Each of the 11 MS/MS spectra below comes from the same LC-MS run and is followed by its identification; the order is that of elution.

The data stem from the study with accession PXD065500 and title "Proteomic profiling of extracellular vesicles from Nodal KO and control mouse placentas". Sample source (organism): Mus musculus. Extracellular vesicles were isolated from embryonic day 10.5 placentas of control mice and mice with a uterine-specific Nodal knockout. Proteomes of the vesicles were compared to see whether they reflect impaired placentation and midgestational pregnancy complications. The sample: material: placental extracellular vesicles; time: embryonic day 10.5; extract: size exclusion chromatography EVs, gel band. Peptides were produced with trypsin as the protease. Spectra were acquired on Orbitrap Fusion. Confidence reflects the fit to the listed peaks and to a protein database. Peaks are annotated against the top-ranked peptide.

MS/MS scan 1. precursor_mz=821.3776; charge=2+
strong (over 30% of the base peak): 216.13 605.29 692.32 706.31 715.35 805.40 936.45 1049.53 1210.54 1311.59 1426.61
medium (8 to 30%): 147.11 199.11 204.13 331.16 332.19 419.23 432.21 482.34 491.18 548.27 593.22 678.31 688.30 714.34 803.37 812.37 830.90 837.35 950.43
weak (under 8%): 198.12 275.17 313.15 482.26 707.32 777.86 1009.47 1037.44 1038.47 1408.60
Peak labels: y1 (147.11), y2 (204.13), y3 (275.17), y4 (332.19), y5 (419.23), y6 (548.27), y7 (605.29), y8 (692.32), y9 (805.40), y10 (936.45), y11 (1049.53), y12 (1210.54), y13 (1311.59), y14 (1426.61), y15 2+ (777.86), b2 (216.13), b3 (331.16), b4 (432.21), b5 (593.22), b6 (706.31), b7 (837.35), b8 (950.43), y14-H2O (1408.60), b2-H2O (198.12), b2-NH3 (199.11), b3-H2O (313.15), b6-H2O (688.30), a6 (678.31), precursor-H2O 2+ (812.37), internal DTC[+58.0055]I (491.18), b6 13C (707.32)
Candidates:
1. SKDTC[+58.0055]IMISGESGAGK (0.90)
Observed mass: 1640.741 Da

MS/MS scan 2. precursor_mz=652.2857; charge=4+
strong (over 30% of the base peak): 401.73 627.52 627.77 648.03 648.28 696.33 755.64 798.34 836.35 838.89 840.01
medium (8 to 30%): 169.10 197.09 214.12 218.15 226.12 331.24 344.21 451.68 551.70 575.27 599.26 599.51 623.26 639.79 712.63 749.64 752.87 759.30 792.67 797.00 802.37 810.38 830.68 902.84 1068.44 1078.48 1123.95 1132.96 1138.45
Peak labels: y2 (218.15), y3 (331.24), y6 2+ (344.21), y7 2+ (401.73), y10 2+ (575.27), y11 2+ (639.79), y12 2+ (696.33), y13 2+ (752.87), y14 2+ (810.38), y15 2+ (838.89), y18 2+ (1068.44), y18 3+ (712.63), y19 2+ (1132.96), y19 3+ (755.64), y20 3+ (798.34), y21 3+ (836.35), y21 4+ (627.52), b2 (214.12), b9 2+ (551.70), b15 2+ (902.84), b19 2+ (1138.45), b19 3+ (759.30), b20 3+ (797.00), y19-H2O 2+ (1123.95), b2-NH3 (197.09), precursor-NH3 4+ (648.03), y21 4+ 13C (627.77), precursor-NH3 4+ 13C (648.28)
Candidates:
1. VNKEC[+58.0055]C[+58.0055]HGDLLEC[+58.0055]ADDRAELAK (0.90)
Observed mass: 2605.114 Da

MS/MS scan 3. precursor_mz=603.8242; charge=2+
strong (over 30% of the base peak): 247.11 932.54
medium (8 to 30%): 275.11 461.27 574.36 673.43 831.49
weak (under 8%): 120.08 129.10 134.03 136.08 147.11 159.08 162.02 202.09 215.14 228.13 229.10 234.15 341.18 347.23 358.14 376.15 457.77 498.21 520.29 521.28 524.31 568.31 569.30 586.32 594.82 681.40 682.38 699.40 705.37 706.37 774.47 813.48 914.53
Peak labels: y1 (147.11), y2 (234.15), y3 (347.23), y4 (461.27), y5 (574.36), y6 (673.43), y7 (774.47), y8 (831.49), y9 (932.54), b2 (275.11), b3 (376.15), y1-H2O (129.10), y8-H2O (813.48), y9-H2O (914.53), y9-H2O 2+ (457.77), b3-H2O (358.14), a1 (134.03), a2 (247.11), precursor-H2O 2+ (594.82), internal TG (159.08), internal IT (215.14), internal LN (228.13)
Candidates:
1. C[+58.0055]ITGTVLNISK (0.90)
Observed mass: 1205.634 Da

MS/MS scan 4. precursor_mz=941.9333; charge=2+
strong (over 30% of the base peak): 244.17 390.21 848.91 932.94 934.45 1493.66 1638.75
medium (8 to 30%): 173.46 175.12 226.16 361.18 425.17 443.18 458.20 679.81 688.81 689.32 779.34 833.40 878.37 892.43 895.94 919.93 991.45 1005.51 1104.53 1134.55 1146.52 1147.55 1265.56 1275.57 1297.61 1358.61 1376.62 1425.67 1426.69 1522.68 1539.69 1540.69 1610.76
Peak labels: y1 (175.12), y3 (390.21), y6 (779.34), y7 (892.43), y8 (1005.51), y9 (1134.55), y10 (1297.61), y11 (1425.67), y12 (1540.69), y13 2+ (848.91), b4 (458.20), b7 (878.37), b8 (991.45), b9 (1104.53), b10 (1265.56), b12 (1493.66), y12-H2O (1522.68), precursor-H2O 2+ (932.94), y11 13C (1426.69)
Candidates:
1. ADRDQYELLC[+58.0055]LDNTR (0.90)
Observed mass: 1881.852 Da

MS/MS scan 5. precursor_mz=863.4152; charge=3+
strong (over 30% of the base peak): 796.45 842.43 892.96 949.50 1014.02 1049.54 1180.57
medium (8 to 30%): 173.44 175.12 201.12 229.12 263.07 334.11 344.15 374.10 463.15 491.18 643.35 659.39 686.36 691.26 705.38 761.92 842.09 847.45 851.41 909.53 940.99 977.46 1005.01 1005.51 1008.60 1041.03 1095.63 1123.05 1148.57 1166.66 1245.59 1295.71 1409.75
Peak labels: y1 (175.12), y5 (659.39), y6 (796.45), y7 (909.53), y8 (1008.60), y9 (1095.63), y10 (1166.66), y11 (1295.71), y12 (1409.75), y12 2+ (705.38), y13 2+ (761.92), y14 2+ (842.43), y15 2+ (892.96), y16 2+ (949.50), y17 2+ (1014.02), y18 2+ (1049.54), y19 2+ (1123.05), y20 2+ (1180.57), b2 (229.12), b3 (344.15), b4 (491.18), b6 (691.26), y16-NH3 2+ (940.99), y17-H2O 2+ (1005.01), y17-NH3 2+ (1005.51), y18-NH3 2+ (1041.03), y20-CH4SO 2+ (1148.57), a2 (201.12), precursor-CH4SO 3+ (842.09), internal DM[+15.9949] (263.07), internal DM[+15.9949]A (334.11), internal EDM[+15.9949]A (463.15)
Candidates:
1. VEDM[+15.9949]AELTC[+58.0055]LNEASVLHNLKER (0.90)
Observed mass: 2587.224 Da

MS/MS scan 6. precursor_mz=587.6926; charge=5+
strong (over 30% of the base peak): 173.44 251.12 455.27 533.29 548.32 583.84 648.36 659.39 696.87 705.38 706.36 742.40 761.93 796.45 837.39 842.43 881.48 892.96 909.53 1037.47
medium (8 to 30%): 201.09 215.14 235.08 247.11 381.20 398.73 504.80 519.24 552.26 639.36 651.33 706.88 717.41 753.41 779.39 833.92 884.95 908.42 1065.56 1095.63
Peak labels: y5 (659.39), y6 (796.45), y6 2+ (398.73), y7 (909.53), y7 2+ (455.27), y8 2+ (504.80), y9 (1095.63), y9 2+ (548.32), y10 2+ (583.84), y11 2+ (648.36), y12 2+ (705.38), y13 2+ (761.93), y14 2+ (842.43), y15 2+ (892.96), b7 (837.39), b8 (908.42), b9 (1037.47), b9 2+ (519.24), y11-H2O 2+ (639.36), y12-NH3 2+ (696.87), y13-NH3 2+ (753.41), y14-NH3 2+ (833.92), internal AE (201.09), internal LT (215.14)
Candidates:
1. FSKVEDMAELTC[+58.0055]LNEASVLHNLKER (0.90)
Observed mass: 2933.427 Da

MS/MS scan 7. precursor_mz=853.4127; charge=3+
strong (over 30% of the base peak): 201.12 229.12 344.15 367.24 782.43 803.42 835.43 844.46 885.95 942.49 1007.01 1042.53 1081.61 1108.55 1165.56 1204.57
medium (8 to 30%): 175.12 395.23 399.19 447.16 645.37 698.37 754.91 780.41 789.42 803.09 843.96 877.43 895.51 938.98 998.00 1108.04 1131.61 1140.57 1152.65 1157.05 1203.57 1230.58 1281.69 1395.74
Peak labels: y1 (175.12), y5 (645.37), y6 (782.43), y7 (895.51), y9 (1081.61), y10 (1152.65), y11 (1281.69), y12 (1395.74), y12 2+ (698.37), y13 2+ (754.91), y14 2+ (835.43), y15 2+ (885.95), y16 2+ (942.49), y17 2+ (1007.01), y18 2+ (1042.53), y19 2+ (1108.04), y20 2+ (1165.56), b2 (229.12), b3 (344.15), y15-NH3 2+ (877.43), y17-H2O 2+ (998.00), y20-NH3 2+ (1157.05), a2 (201.12), internal EDMA (447.16), y19 2+ 13C (1108.55)
Candidates:
1. VEDMAELTC[+58.0055]LNEASVLHNLKDR (0.90)
Observed mass: 2557.216 Da

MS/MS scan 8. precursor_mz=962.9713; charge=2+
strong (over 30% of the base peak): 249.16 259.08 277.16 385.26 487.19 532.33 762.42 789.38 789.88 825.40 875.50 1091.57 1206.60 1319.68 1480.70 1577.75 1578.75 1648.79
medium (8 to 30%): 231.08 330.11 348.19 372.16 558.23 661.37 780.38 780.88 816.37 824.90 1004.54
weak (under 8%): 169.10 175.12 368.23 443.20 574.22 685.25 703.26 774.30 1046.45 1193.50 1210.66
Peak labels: y1 (175.12), y3 (385.26), y4 (532.33), y5 (661.37), y6 (762.42), y7 (875.50), y8 (1004.54), y9 (1091.57), y10 (1206.60), y11 (1319.68), y12 (1480.70), y13 (1577.75), y13 2+ (789.38), y14 (1648.79), y14 2+ (824.90), b2 (277.16), b3 (348.19), y3-NH3 (368.23), y13-H2O 2+ (780.38), b7-H2O (816.37), a2 (249.16), internal AP (169.10), internal PC[+58.0055]-CO (231.08), internal PC[+58.0055] (259.08), internal APC[+58.0055] (330.11), internal PC[+58.0055]L (372.16), internal IAPC[+58.0055] (443.20), internal PC[+58.0055]LD (487.19), internal PC[+58.0055]LDS (574.22), internal PC[+58.0055]LDSE (703.26), y13-H2O 2+ 13C (780.88), y13 2+ 13C (789.88), y14 2+ 13C (825.40), y13 13C (1578.75)
Candidates:
1. YIAPC[+58.0055]LDSELTEFPLR (0.90)
Observed mass: 1923.928 Da

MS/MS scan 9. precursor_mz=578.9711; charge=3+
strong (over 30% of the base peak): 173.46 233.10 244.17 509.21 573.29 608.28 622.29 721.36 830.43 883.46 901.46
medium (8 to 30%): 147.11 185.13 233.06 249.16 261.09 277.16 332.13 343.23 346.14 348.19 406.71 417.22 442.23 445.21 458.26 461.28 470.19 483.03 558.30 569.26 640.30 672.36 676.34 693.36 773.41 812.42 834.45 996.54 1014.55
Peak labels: y1 (147.11), y2 (244.17), y3 (343.23), y4 (458.26), y5 (573.29), y6 (672.36), y7 (773.41), y8 (830.43), y9 (901.46), y10 (1014.55), b2 (261.09), b3 (332.13), b4 (445.21), b5 (608.28), b6 (721.36), b7 (834.45), y8-H2O (812.42), y8-H2O 2+ (406.71), y9-H2O (883.46), y9-H2O 2+ (442.23), y10-H2O (996.54), a2 (233.10), a4 (417.22), a6 (693.36), internal AL (185.13), internal C[+58.0055]A (233.06), internal LY-CO (249.16), internal LY (277.16), internal C[+58.0055]AL (346.14), internal ALY (348.19), internal ALYI (461.28), internal C[+58.0055]ALY (509.21)
Candidates:
1. VC[+58.0055]ALYILAGTVDDVPK (0.90)
Observed mass: 1733.891 Da

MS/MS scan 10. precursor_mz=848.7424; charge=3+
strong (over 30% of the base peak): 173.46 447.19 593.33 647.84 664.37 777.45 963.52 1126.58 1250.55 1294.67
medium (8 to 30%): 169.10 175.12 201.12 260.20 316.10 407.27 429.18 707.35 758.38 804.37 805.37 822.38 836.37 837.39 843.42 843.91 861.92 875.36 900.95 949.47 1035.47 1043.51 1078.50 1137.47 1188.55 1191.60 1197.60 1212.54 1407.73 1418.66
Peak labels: y2 (260.20), y3 (407.27), y5 (593.33), y6 (664.37), y7 (777.45), y9 (963.52), y10 (1126.58), y11 (1197.60), y12 (1294.67), y12 2+ (647.84), y16 2+ (861.92), b8 (822.38), b11 (1137.47), b12 (1250.55), b14 (1418.66), b8-CH4SO (758.38), b8-H2O (804.37), internal PA (169.10), internal PGC[+58.0055] (316.10), internal PGC[+58.0055]L (429.18), internal PAYD (447.19)
Candidates:
1. GQGVYLGM[+15.9949]PGC[+58.0055]LPAYDALAGEFIK (0.90)
Observed mass: 2543.205 Da

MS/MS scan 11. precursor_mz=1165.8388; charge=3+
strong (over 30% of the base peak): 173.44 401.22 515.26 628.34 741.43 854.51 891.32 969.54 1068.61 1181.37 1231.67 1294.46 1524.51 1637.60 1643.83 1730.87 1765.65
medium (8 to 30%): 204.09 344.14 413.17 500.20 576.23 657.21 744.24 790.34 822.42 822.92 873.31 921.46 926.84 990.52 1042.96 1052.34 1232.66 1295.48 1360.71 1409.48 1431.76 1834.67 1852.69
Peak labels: y3 (401.22), y4 (515.26), y5 (628.34), y6 (741.43), y7 (854.51), y8 (969.54), y9 (1068.61), y10 (1231.67), y11 (1360.71), y12 (1431.76), y14 (1643.83), y14 2+ (822.42), y15 (1730.87), b6 (657.21), b7 (744.24), b8 (891.32), b9 (1052.34), b10 (1181.37), b11 (1294.46), b12 (1409.48), b13 (1524.51), b14 (1637.60), b15 (1765.65), b16 (1852.69), b16 2+ (926.84), y16-NH3 2+ (921.46), b8-H2O (873.31), b16-H2O (1834.67), internal IDD (344.14), internal PDAE (413.17), internal PDAEY (576.23), y14 2+ 13C (822.92), y10 13C (1232.66), b11 13C (1295.48)
Candidates:
1. HDDSSDSFC[+58.0055]EIDDIQSPDAEYVDLLLNPER (0.90)
Observed mass: 3494.495 Da